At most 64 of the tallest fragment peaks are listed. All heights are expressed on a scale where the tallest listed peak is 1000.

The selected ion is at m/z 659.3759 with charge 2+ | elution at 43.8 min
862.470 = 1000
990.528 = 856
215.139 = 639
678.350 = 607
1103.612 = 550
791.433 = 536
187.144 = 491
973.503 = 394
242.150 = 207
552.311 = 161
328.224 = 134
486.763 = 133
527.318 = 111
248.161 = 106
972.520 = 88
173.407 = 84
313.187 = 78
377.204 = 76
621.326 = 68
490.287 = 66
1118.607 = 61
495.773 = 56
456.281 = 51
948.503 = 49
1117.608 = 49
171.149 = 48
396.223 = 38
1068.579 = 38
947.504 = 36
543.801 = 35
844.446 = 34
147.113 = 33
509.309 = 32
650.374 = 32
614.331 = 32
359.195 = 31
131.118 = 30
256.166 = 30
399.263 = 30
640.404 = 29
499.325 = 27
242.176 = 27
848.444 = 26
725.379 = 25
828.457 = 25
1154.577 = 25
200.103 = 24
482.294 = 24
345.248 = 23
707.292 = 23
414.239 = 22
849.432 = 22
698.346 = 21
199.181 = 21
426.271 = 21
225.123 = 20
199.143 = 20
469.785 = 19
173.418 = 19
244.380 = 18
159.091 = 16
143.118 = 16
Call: TLIQALGMLETK (prob. 0.99)
Chemical formula: C58H104N14O18S
Calculated mass: 1316.7374 Da
Error: -0.1 ppm
Share of listed intensity explained: 88%
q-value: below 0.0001
Protein match: Putative propionyl-CoA carboxylase beta chain 5 (accD52, A0A0D8FUH9)
Residues: 489-500
Species: Ferrimicrobium acidiphilum
Measured neutral mass: 1316.737 Da
Residues the ladder does not order: T1-L2
Matched peaks: 147.113 = y1, 187.144 = a2, 200.103 = int. QA, 215.139 = b2, 242.150 = int. IQ, 248.161 = y2, 313.187 = int. IQA, 328.224 = b3, 359.195 = y3-H2O, 377.204 = y3, 396.223 = y7++, 426.271 = int. LIQA, 456.281 = b4, 486.763 = y9-H2O++, 490.287 = y4, 495.773 = y9++, 499.325 = a5, 509.309 = b5-H2O, 527.318 = b5, 543.801 = y10-NH3++, 552.311 = y10++, 621.326 = y5, 640.404 = b6, 650.374 = precursor-H2O++, 678.350 = y6, 791.433 = y7, 828.457 = b8, 862.470 = y8, 972.520 = y9-H2O, 973.503 = y9-NH3, 990.528 = y9, 1103.612 = y10

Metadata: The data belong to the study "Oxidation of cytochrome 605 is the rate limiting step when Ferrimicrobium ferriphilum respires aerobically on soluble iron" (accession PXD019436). The sample under study is from Ferrimicrobium acidiphilum DSM 19497. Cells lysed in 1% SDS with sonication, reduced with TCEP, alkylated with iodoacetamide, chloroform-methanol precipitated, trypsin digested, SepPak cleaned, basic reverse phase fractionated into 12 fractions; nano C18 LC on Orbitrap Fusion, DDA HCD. Recorded for this sample: strain: DSM 19497; material: cells. The sample was digested using trypsin. Mass spectrometer Orbitrap Fusion, fragmentation HCD.